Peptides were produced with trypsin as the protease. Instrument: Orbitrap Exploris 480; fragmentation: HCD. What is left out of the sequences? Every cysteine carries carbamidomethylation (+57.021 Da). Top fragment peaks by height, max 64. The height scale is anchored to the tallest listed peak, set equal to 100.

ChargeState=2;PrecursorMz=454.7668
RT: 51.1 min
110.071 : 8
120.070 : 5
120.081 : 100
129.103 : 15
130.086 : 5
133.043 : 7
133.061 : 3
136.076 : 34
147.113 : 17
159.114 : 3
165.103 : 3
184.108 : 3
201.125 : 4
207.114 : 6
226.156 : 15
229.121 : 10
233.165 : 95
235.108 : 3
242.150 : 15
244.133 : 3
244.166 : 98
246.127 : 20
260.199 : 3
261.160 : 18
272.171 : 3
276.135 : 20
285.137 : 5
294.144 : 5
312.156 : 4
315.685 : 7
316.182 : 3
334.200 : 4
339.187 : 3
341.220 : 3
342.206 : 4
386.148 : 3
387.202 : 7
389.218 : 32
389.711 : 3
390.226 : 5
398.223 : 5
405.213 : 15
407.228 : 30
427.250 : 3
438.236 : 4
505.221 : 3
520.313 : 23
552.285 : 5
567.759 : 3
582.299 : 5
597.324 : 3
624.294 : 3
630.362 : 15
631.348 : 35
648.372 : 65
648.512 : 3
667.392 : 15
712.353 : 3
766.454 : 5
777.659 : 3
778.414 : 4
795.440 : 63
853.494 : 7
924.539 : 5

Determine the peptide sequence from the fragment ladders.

A neutral mass of 907.519 Da follows from the precursor at m/z 454.7668 with charge 2+.

y ions, from the C-terminus, starting at water plus a proton (19.018):
y1 147.113: +128.095 = K
y2 244.166: +97.053 = P
y3 407.228: +163.062 = Y
y4 520.313: +113.085 = L/I
y5 648.372: +128.059 = Q
y6 795.440: +147.068 = F
MH+ exceeds the last y ion by 113.09, corresponding to L/I

Beginning at a proton (1.007), read the b ions from the N-terminus:
b2 261.160: +260.153 = tentatively F + L/I, order unknown
b3 389.218: +128.058 = Q

The peptide matched here is LFQLYPK; its mass is calculated as 907.517 Da. The steps do not tell L from I, so the letters chosen there are not shown by the ladders.

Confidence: 0.99
Peak assignments: 120.08: imm F; 244.17: y2; 233.17: a2; 648.37: y5; 795.44: y6; 631.35: y5-17; 136.08: imm Y; 389.22: b3; 407.23: y3; 520.31: y4; 276.14: int(FQ); 261.16: b2; 147.11: y1; 405.21: int(QLY); 242.15: int(QL); 129.10: y1-18; 226.16: y2-18; 398.22: y6(2+); 130.09: y1-17; 552.29: int(FQLY); 778.41: y6-17; 389.71: y6-17(2+)